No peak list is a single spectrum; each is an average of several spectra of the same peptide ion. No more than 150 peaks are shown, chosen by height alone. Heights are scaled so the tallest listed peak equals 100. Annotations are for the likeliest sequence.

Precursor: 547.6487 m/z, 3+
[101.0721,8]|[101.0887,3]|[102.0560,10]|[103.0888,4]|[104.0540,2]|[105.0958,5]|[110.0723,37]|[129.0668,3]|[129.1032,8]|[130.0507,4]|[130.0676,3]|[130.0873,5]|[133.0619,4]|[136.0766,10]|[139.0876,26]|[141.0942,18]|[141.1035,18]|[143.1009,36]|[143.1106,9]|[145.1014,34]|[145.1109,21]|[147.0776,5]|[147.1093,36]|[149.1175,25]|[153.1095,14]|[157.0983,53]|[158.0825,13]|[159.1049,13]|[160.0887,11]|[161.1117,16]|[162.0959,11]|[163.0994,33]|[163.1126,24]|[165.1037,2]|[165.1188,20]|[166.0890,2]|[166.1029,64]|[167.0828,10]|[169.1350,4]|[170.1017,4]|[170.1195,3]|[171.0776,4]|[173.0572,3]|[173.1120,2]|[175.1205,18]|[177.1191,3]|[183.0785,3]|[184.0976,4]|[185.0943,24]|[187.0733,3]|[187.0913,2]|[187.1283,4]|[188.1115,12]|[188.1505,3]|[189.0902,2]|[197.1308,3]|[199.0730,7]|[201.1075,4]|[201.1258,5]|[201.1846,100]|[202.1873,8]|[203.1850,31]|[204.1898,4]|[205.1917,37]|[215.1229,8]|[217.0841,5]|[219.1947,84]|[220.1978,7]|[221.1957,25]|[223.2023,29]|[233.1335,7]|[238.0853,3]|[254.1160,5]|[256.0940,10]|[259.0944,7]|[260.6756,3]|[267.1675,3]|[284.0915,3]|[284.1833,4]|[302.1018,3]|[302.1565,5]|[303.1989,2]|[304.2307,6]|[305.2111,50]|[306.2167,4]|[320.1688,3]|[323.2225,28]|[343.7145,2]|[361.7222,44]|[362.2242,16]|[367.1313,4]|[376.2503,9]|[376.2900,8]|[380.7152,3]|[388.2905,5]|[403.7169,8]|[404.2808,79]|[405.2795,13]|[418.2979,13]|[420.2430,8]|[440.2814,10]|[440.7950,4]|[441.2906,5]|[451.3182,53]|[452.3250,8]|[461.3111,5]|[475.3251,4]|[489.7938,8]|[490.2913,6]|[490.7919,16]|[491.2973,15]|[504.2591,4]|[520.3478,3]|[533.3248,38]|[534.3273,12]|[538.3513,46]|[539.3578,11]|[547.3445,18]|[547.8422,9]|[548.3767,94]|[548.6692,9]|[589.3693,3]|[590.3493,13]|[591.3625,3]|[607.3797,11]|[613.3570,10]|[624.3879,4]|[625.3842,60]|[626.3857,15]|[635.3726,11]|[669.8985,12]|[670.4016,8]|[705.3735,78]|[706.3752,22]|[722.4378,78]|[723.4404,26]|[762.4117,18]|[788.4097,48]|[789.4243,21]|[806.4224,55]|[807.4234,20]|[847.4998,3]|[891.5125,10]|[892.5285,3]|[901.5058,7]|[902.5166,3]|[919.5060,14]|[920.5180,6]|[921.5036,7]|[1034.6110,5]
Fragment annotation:
y(1) +K[+304.2054]	451.3182
y(2) +S	538.3513
y(3) +S	625.3842
y(4) +P	722.4378
y(4)++	361.7222
b(1) +[+304.2054]-V	404.2808
b(2) +E	533.3248
b(3) +G	590.3493
b(4) +D	705.3735
b(5) +T	806.4224
b(6) +L	919.5060
y(2)-H2O	520.3478
y(2)-H2O++	260.6756
y(3)-H2O	607.3797
b(5)-H2O	788.4097
a(1)	376.2900
a(6)	891.5125
internal-EGD-H2O	284.0915
internal-EGD	302.1018
imm E	102.0560
tag ion	305.2111
tag ion isotope	306.2167
y(4)++ isotope	362.2242
b(1) isotope	405.2795
y(1) isotope	452.3250
b(2) isotope	534.3273
y(2) isotope	539.3578
b(3) isotope	591.3625
y(3) isotope	626.3857
b(4) isotope	706.3752
y(4) isotope	723.4404
b(5)-H2O isotope	789.4243
b(5) isotope	807.4234
a(6) isotope	892.5285
b(6) isotope	920.5180
ID: [+304.2054]-VEGDTLPSSK[+304.2054]
Est. probability: 99%
PTMs: an iTRAQ 8-plex tag on the N-terminus and an iTRAQ 8-plex tag on K10
Calculated monoisotopic mass: 1639.9242 Da
Share of listed intensity explained: 37%
Bond coverage: 9 of 9
From protein: Histidine biosynthesis bifunctional protein HisB (hisB, P06987)
Species: Escherichia coli
Order not shown by the fragments: none

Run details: Taxonomy: Escherichia coli. The peptide ions were fragmented by HCD.